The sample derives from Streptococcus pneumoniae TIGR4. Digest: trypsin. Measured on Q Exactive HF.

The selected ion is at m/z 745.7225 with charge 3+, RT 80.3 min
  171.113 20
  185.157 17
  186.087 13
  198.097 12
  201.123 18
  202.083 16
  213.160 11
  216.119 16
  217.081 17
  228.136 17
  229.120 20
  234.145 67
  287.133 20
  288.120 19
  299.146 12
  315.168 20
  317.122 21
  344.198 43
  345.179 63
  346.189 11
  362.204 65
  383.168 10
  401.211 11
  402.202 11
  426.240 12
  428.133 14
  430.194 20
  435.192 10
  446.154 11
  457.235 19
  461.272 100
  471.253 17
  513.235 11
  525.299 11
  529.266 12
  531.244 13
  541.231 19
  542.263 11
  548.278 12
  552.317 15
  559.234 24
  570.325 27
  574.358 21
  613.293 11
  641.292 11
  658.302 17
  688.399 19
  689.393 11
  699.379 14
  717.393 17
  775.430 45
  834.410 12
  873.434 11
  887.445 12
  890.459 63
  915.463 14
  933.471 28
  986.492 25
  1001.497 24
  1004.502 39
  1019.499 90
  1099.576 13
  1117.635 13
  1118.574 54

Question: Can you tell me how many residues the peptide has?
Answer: 21 amino acid residues.

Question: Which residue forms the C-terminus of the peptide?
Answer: That is lysine (K).

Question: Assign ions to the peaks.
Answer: 234.145 -> y2; 362.204 -> y3; 461.272 -> y4; 574.358 -> y5; 688.399 -> y6; 775.430 -> y7; 890.459 -> y8; 1019.499 -> y9; 1118.574 -> y10; 171.113 -> b2; 570.325 -> b6; 717.393 -> b7; 933.471 -> b9; 1004.502 -> b10; 345.179 -> y3-17; 873.434 -> y8-17; 1001.497 -> y9-18; 552.317 -> b6-18; 699.379 -> b7-18; 915.463 -> b9-18; 986.492 -> b10-18; 1099.576 -> b11-18; 186.087 -> internal-GQ; 201.123 -> internal-VE-28; 202.083 -> internal-SN; 213.160 -> internal-LV; 217.081 -> internal-TD; 228.136 -> internal-NI; 229.120 -> internal-VE; 287.133 -> internal-TGQ; 288.120 -> internal-TDA; 315.168 -> internal-SNI; 430.194 -> internal-DSNI; 446.154 -> internal-EDSN

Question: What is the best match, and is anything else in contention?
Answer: VATGQLFTDALVEDSNIVQSK [firm]

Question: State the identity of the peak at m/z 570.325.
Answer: The signal at m/z 570.325 corresponds to b6, namely the first 6 residues (VATGQL), charge 1+.

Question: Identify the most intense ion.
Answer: That peak, m/z 461.272, is y4: the last 4 residues (VQSK), charge 1+.

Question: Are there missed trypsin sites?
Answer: Missed cleavages: none.